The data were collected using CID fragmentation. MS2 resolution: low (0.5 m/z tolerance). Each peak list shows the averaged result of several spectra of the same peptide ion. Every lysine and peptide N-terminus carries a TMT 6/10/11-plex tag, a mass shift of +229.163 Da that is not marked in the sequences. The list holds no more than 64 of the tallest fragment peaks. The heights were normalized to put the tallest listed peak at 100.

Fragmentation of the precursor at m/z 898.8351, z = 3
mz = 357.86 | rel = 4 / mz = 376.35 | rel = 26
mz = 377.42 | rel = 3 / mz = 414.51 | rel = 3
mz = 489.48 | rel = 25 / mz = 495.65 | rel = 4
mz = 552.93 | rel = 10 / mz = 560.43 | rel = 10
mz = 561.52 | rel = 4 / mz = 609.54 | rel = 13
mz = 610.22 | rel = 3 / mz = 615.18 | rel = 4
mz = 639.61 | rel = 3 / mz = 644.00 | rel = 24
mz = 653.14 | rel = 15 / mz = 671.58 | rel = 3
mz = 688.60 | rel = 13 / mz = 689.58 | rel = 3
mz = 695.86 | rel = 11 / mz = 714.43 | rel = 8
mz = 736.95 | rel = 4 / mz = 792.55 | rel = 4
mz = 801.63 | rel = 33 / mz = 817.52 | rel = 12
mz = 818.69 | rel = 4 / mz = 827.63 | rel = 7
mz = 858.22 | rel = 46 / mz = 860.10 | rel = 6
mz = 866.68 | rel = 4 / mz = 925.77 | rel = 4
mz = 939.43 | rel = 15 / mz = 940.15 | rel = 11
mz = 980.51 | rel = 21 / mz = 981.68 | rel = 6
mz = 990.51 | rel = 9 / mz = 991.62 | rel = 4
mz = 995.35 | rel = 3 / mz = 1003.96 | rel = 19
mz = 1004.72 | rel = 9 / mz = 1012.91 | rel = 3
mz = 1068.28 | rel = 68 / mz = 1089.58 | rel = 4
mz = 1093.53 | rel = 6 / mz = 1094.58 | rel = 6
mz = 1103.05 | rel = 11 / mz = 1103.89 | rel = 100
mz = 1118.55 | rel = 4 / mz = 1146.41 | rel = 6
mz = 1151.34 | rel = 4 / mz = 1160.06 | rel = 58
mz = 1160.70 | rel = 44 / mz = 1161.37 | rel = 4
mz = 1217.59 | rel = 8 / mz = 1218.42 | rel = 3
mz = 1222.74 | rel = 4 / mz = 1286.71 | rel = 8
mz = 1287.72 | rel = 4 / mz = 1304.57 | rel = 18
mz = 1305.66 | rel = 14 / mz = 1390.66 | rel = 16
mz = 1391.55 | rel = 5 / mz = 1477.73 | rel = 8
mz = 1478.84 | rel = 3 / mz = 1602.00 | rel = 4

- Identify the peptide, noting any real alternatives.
  FTHVLYNLSPAELYEQAIK 99%

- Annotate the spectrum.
  357.86 [b4++], 376.35 [y1], 414.51 [b5++], 489.48 [y2], 552.93 [b7++], 560.43 [y3], 561.52 [y3 13C], 609.54 [b8++], 615.18 [b3], 644.00 [b9-H2O++], 653.14 [b9++], 688.60 [y4], 689.58 [y4 13C], 695.86 [y10++], 714.43 [b4], 736.95 [b11++], 792.55 [b12-H2O++], 801.63 [b12++], 817.52 [y5], 818.69 [y5 13C], 827.63 [b5], 858.22 [b13++], 939.43 [b14++], 980.51 [y6], 981.68 [y6 13C], 990.51 [b6], 991.62 [b6 13C], 1003.96 [b15++], 1068.28 [b16++], 1093.53 [y7], 1094.58 [b17-H2O++], 1103.89 [b17++], 1160.06 [b18++ or y18++], 1217.59 [b8], 1218.42 [b8 13C], 1222.74 [y8], 1286.71 [b9-H2O], 1304.57 [b9], 1305.66 [b9 13C], 1390.66 [y10], 1391.55 [y10 13C], 1477.73 [y11], 1478.84 [y11 13C], 1602.00 [b12]

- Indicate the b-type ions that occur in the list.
  b3, b4, b5, b6, b7, b8, b9, b11, b12, b13, b14, b15, b16 and b17.

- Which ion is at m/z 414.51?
  That's b5++ at m/z 414.51, in other words the first 5 residues (FTHVL), charge 2+.